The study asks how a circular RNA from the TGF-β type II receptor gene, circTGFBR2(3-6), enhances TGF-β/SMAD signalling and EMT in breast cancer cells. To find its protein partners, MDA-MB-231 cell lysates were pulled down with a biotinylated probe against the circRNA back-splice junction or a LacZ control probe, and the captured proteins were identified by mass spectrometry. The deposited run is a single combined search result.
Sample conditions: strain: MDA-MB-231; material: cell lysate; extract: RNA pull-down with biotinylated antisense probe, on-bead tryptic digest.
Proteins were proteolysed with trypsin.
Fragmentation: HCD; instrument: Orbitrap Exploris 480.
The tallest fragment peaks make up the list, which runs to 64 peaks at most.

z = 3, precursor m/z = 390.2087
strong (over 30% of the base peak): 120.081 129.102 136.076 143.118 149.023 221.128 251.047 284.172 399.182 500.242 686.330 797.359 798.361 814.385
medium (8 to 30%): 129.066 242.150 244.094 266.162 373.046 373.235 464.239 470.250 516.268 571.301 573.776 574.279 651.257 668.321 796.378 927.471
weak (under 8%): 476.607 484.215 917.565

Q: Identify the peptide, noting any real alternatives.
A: AGIIQDTWHK (high)

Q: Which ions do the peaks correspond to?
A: {"b2": 129.066, "y1-H2O": 129.102, "b3": 242.150, "y2-H2O": 266.162, "y2": 284.172, "y6-NH3 2+": 399.182, "y7 2+": 464.239, "y3": 470.250, "y4": 571.301, "y5-H2O": 668.321, "y5": 686.330, "y6-H2O": 796.378, "y6-NH3": 797.359, "y6": 814.385, "y7": 927.471}